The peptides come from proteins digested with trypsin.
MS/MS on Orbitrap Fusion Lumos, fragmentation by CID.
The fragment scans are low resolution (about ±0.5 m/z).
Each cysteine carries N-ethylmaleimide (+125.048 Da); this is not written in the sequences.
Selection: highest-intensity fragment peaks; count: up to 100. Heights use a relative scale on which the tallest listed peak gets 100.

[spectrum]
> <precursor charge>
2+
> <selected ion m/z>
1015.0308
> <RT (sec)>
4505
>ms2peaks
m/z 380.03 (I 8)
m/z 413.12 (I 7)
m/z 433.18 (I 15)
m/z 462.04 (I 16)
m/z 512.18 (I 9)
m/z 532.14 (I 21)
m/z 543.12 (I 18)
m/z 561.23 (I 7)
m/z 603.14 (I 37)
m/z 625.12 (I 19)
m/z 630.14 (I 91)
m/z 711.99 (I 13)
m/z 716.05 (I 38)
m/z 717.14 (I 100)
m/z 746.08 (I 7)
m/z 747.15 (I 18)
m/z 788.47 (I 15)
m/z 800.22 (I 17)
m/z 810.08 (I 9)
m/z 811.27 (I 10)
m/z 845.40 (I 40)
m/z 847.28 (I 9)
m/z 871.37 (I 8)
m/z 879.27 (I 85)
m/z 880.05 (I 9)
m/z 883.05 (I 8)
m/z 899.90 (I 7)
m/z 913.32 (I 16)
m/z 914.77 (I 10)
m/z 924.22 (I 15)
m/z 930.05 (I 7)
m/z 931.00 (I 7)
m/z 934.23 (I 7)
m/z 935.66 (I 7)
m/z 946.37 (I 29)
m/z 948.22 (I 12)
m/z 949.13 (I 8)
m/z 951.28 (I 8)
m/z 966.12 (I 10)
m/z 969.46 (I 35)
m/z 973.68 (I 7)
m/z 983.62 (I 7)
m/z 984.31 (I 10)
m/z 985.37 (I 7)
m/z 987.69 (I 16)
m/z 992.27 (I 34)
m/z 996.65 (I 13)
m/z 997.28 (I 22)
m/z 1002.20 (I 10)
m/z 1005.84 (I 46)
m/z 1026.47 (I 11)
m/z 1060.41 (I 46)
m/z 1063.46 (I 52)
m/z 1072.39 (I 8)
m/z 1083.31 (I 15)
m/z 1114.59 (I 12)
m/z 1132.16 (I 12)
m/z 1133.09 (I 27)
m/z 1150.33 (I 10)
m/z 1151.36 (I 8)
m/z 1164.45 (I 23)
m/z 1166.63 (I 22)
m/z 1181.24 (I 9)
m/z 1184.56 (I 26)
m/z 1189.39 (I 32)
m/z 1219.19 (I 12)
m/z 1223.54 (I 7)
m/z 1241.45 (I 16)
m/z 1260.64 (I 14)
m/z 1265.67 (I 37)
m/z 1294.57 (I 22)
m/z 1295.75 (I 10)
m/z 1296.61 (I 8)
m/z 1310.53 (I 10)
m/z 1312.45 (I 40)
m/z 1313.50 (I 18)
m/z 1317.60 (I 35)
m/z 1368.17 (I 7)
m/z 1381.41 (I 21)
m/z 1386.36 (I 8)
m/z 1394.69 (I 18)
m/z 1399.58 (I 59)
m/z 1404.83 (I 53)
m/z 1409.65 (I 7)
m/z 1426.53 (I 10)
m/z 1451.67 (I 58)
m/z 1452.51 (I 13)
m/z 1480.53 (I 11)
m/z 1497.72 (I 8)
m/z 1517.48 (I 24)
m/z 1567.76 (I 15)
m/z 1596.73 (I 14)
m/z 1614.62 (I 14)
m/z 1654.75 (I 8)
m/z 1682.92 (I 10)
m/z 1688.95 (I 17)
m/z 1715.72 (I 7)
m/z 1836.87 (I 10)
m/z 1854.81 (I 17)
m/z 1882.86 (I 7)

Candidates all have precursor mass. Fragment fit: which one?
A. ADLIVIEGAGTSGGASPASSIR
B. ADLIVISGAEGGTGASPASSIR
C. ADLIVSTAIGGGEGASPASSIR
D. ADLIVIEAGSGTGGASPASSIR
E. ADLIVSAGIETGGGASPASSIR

Which one? B, ADLIVISGAEGGTGASPASSIR. In terms of matched b and y ions, the counts are 18 for A, 26 for B, 16 for C, 21 for D and 19 for E.

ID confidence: 99%
Peak assignments:
y4: 462.04
y6: 630.14
y7: 717.14
y8: 788.47
y9: 845.40
y10: 946.37
y12: 1060.41
y13: 1189.39
y14: 1260.64
y15: 1317.60
y16: 1404.83
y17: 1517.48
b4: 413.12
b5: 512.18
b6: 625.12
b10: 969.46
b11: 1026.47
b12: 1083.31
b13: 1184.56
b14: 1241.45
b15: 1312.45
b16: 1399.58
b18: 1567.76
b19: 1654.75
b21: 1854.81
y16-H2O: 1386.36
b10-H2O: 951.28
b13-H2O: 1166.63
b14-H2O: 1223.54
b15-H2O: 1294.57
b21-H2O: 1836.87
prec-H2O++: 1005.84
b15-H2O iso1: 1295.75
b15 iso1: 1313.50